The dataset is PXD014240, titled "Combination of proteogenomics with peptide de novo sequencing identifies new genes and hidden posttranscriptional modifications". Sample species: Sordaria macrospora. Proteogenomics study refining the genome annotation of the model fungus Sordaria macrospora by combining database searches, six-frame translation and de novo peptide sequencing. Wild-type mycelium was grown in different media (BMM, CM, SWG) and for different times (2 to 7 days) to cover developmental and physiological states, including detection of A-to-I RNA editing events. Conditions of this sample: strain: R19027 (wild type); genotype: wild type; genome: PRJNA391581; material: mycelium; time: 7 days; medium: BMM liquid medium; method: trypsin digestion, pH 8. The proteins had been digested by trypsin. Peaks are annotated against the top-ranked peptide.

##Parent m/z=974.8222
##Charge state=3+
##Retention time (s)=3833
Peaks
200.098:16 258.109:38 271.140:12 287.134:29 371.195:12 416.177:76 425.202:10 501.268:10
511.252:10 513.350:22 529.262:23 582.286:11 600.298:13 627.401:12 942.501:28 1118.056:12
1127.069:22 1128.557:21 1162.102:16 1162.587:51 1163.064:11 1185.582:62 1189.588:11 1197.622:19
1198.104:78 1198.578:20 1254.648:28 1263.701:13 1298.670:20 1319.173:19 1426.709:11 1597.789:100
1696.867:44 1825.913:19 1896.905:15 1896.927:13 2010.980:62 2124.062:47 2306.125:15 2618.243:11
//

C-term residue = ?
K = lysine.

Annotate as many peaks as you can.
m/z 258.109: int(QE)
m/z 271.140: int(AAQ)
m/z 287.134: b3
m/z 371.195: int(QEI)
m/z 416.177: b4
m/z 501.268: a5
m/z 511.252: b5-H2O
m/z 513.350: y4
m/z 529.262: b5
m/z 582.286: b6-H2O
m/z 600.298: b6
m/z 627.401: y5
m/z 942.501: y8
m/z 1118.056: y21-NH3++
m/z 1128.557: y10
m/z 1162.102: y22++
m/z 1185.582: y11
m/z 1197.622: y23++
m/z 1298.670: y12
m/z 1426.709: y13
m/z 1597.789: y15
m/z 1696.867: y16
m/z 1825.913: y17
m/z 1896.927: y18
m/z 2010.980: y19
m/z 2124.062: y20
m/z 2306.125: y22-NH3

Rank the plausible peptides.
SAQEIAAQINAEVGNQLGGEGEENPLRK, probability 99%

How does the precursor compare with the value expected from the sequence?
m/z (calc) = 974.8232; error = -1.1 ppm.

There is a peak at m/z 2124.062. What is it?
m/z 2124.062 is labelled y20, which refers to the last 20 residues (INAEVGNQLGGEGEENPLRK), charge 1+.